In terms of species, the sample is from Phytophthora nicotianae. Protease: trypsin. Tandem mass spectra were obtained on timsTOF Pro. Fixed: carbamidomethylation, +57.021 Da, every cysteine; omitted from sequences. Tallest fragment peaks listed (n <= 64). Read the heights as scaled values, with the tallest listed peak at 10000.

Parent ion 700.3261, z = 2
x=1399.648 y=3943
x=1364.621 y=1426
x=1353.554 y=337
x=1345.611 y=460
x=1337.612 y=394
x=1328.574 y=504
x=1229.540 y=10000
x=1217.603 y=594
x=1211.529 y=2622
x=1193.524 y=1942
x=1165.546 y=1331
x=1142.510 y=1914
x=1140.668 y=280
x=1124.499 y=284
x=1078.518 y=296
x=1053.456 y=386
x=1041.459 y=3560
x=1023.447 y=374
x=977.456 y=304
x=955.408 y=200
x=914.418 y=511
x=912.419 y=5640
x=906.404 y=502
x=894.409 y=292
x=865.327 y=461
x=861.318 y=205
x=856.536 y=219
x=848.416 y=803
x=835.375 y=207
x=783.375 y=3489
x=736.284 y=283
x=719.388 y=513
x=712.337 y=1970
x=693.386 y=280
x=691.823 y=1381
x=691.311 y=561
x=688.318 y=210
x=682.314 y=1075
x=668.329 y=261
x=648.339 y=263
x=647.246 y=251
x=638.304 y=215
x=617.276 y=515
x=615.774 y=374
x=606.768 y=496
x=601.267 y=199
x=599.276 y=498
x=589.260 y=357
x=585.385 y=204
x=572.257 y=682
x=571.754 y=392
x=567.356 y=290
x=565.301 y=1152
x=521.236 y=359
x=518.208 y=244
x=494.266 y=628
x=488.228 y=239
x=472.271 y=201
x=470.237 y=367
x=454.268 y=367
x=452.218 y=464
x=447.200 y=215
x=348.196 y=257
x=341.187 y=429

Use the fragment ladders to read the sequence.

Precursor m/z = 700.3261, charge = 2+, neutral mass = 1398.638 Da.

y ions: C-terminus first, starting mass water plus a proton (19.018):
y ion 494.266: +475.248 = an unread stretch
y ion 565.301: +71.035 = A
y ion 712.337: +147.036 = M(+15.99)
y ion 783.375: +71.038 = A
y ion 912.419: +129.044 = E
y ion 1041.459: +129.040 = E
y ion 1142.510: +101.051 = T
y ion 1229.540: +87.030 = S
From the final y ion to the whole peptide (MH+): 170.10 = tentatively A + V, or G + L/I, order unknown

b series (read from the N-terminus; start 1.007, a proton):
b ion 617.276: +616.269 = an unread stretch
b ion 688.318: +71.042 = A
b ion 1053.456: +365.138 = an unread stretch
b ion 1124.499: +71.043 = A
Gap between the last b ion and the whole peptide (MH+, less water): 257.14 = tentatively A + W, or E + K, or R + T, order unknown

Across the two ladders, b 1053.456 to the complement of y 494.266: 147.07 = F

Result: [gap 170.10]STEEAM(+15.99)AFA[gap 257.14], incomplete where a mass is shown.

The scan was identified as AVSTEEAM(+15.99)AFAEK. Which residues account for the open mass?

170.10: AV, 170.106 by calculation
257.14: EK, 257.138 by calculation
The peptide's calculated mass is 1398.634 Da.

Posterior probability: 0.99
Fragment matches:
mz,ion
341.187,b4-H2O
494.266,y4
521.236,y9++
565.301,y5
571.754,y10++
599.276,b6-H2O
606.768,y11-NH3++
617.276,b6
648.339,y6-CH4SO
668.329,parent-CH4SO++
688.318,b7
712.337,y6
783.375,y7
848.416,y8-CH4SO
894.409,y8-H2O
912.419,y8
977.456,y9-CH4SO
1023.447,y9-H2O
1041.459,y9
1053.456,b10
1078.518,y10-CH4SO
1124.499,b11
1142.510,y10
1165.546,y11-CH4SO
1211.529,y11-H2O
1229.540,y11
1399.648,parent